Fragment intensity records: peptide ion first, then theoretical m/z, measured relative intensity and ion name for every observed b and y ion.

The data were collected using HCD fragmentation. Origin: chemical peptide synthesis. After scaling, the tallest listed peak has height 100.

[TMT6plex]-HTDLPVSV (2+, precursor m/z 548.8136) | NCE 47
118.086 10 y1+
205.118 16 y2+
348.698 4 b4++
367.229 23 b1+
397.224 4 b5++
468.277 6 b2+
583.304 100 b3+
696.388 20 b4+
793.441 1 b5+

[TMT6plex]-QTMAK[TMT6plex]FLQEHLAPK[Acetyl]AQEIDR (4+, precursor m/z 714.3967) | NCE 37
120.081 4 immonium F
175.119 17 y1+
290.146 2 y2+
358.229 4 b1+
403.230 4 y3+
451.241 1 y7++
459.276 3 b2+
499.767 33 y8++
509.810 19 b5++
532.273 2 y4+
535.285 4 y9++
558.313 46 b10+++
583.344 23 b6++
590.317 2 b3+
596.008 12 b11+++
619.687 9 b12+++
639.886 26 b7++
660.331 6 y5+
703.915 34 b8++
708.740 3 b14+++
731.368 18 y6+
768.436 100 b9++
836.966 21 b10++
893.508 7 b11++
901.474 10 y7+
929.026 7 b12++
998.527 61 y8+
1069.564 23 y9+
1182.648 7 y10+

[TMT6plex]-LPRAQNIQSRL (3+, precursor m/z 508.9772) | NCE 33
132.102 9 y1+
288.203 2 y2+
298.708 13 b3++
334.226 5 b4++
343.254 27 b1+
375.235 10 y3+
398.256 4 b5++
455.277 19 b6++
503.294 100 y4+
511.819 19 b7++
575.848 32 b8++
591.839 29 y10++
616.378 12 y5+
619.364 12 b9++
730.421 12 y6+
858.479 4 y7+
929.516 4 y8+

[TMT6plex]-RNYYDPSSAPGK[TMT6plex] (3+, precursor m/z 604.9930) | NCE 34
193.639 3 b1++
250.661 7 b2++
265.679 17 y3++
332.192 6 b3++
376.276 15 y1+
386.271 3 b1+
413.724 7 b4++
433.297 32 y2+
471.238 100 b5++
500.314 2 b2+
519.764 3 b6++
530.350 59 y3+
563.280 5 b7++
601.387 8 y4+
606.796 3 b8++
642.315 1 b9++
663.378 3 b3+
688.419 6 y5+
775.451 4 y6+
826.441 4 b4+
872.504 13 y7+
941.468 25 b5+
1212.585 1 b8+

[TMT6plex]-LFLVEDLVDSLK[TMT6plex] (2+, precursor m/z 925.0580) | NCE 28
343.254 32 b1+
376.276 36 y1+
489.360 11 y2+
490.323 24 b2+
576.392 100 y3+
603.407 27 b3+
691.419 39 y4+
702.475 26 b4+
790.487 14 y5+
831.518 16 b5+
903.571 28 y6+
946.545 33 b6+
1018.598 14 y7+
1059.629 11 b7+
1158.697 24 b8+
1246.709 10 y9+
1273.724 40 b9+
1506.862 11 y11+